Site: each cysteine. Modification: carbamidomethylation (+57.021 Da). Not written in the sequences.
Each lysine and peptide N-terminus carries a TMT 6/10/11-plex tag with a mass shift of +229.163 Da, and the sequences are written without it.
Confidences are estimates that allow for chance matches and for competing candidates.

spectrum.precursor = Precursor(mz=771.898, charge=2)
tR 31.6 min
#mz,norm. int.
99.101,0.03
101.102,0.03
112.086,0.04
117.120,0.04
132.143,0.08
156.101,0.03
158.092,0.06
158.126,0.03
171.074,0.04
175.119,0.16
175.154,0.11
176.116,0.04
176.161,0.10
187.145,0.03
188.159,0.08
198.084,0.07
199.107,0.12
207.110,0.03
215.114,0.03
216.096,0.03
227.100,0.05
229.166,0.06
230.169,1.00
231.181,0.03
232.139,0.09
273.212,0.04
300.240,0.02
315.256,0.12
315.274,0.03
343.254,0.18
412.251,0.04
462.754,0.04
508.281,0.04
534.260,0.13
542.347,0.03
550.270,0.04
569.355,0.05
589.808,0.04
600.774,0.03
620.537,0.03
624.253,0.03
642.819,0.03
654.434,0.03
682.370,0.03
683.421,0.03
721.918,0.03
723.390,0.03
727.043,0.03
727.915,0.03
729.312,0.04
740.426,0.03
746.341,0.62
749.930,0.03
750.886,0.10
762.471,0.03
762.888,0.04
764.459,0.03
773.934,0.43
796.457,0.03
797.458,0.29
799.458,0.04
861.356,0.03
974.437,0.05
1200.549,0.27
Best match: IPEIDPDNTSGR
Confidence: 99%
Other possibilities: none
Modifications: only the fixed ones
Bonds covered: 7 of 11
Precursor neutral mass: 1541.781 Da
Marked peaks:
175.119,y(1)
232.139,y(2)
534.260,y(5)
746.341,y(7)
861.356,y(8)
974.437,y(9)
1200.549,y(11)
600.774,y(11)²⁺
343.254,b(1)
569.355,b(3)
797.458,b(5)
158.092,y(1)-NH3
215.114,y(2)-NH3
729.312,y(7)-NH3
315.256,a(1)
762.888,precursor-H2O²⁺
112.086,imm. R-NH3
230.169,tag ion

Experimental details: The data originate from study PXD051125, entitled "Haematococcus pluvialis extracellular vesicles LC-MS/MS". Experimental condition: organism: Haematococcus pluvialis; material: extracellular vesicles from culture medium; treatment: high light (350 µmol/m2/s) and sodium acetate (45 mM) stress; extract: exosome protein extraction kit, tryptic peptides; method: TMT labelling, HPLC fractionation, LC-MS/MS. The peptides result from digestion with trypsin.